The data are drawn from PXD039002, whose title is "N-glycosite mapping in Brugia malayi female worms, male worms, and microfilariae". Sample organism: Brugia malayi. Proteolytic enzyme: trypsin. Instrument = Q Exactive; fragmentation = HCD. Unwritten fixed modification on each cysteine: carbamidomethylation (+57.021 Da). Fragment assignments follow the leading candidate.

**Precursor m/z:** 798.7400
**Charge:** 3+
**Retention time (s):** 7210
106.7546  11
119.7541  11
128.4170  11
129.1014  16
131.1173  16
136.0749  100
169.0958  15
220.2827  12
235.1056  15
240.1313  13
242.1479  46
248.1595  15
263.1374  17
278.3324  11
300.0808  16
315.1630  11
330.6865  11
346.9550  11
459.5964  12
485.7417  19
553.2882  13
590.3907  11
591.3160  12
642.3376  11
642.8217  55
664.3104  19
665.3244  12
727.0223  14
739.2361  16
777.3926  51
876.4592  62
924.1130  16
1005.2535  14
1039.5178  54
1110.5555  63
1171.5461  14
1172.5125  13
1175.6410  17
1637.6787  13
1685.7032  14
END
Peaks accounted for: 248.1595 = y2 +TK, 664.3104 = y6, 777.3926 = y7 +I, 876.4592 = y8 +V, 1039.5178 = y9 +Y, 1110.5555 = y10 +A, 242.1479 = b2 +LQ, 1171.5461 = b11, 129.1014 = y1-H2O, 235.1056 = int(AY), 263.1374 = int(YV), 315.1630 = int(NLS), 136.0749 = Y immonium
Ranking:
1) LQESDGLNLSNLAYVIDDSVTK (fairly confident)
Modifications: none
Theoretical neutral mass: 2393.1962 Da
Measured neutral mass: 2393.198 Da
Residues whose order the peaks leave open: L1-Q2, E3-N11, D17-V20, T21-K22